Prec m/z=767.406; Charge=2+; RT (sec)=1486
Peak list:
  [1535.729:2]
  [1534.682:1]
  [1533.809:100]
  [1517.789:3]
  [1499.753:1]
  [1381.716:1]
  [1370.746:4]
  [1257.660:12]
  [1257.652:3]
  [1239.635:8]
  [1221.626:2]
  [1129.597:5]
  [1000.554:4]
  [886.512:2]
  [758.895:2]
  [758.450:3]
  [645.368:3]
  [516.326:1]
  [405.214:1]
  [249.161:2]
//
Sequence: YIQENQLENVKR, probability 0.99
Modified residues: none | Bonds covered: 8 of 11 | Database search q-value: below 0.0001 | Observed mass: 1532.797 Da
Fragment annotation: 249.161 [a(2)] | 405.214 [b(3)] | 516.326 [y(4)] | 645.368 [y(5)] | 758.450 [y(6)] | 758.895 [p-NH3(2+)] | 886.512 [y(7)] | 1000.554 [y(8)] | 1129.597 [y(9)] | 1239.635 [y(10)-H2O] | 1257.652 [y(10)] | 1370.746 [y(11)] | 1533.809 [p]

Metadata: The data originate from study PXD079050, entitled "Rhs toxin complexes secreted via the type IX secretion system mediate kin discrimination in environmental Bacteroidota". Sample from Chryseobacterium nematophagum. The study asks how Rhs toxin complexes (RtnA, RtnB, RtnC) of Chryseobacterium nematophagum are secreted and whether secretion depends on the type IX secretion system. Culture supernatant proteins (secretomes) from wild type and a T9SS mutant were compared by label-free proteomics, three replicates each. Experimental condition: material: culture supernatant (secreted proteins); genotype: wild type; time: overnight culture; extract: TCA precipitation. The sample was digested using trypsin. The mass spectrometer used for acquisition was timsTOF HT.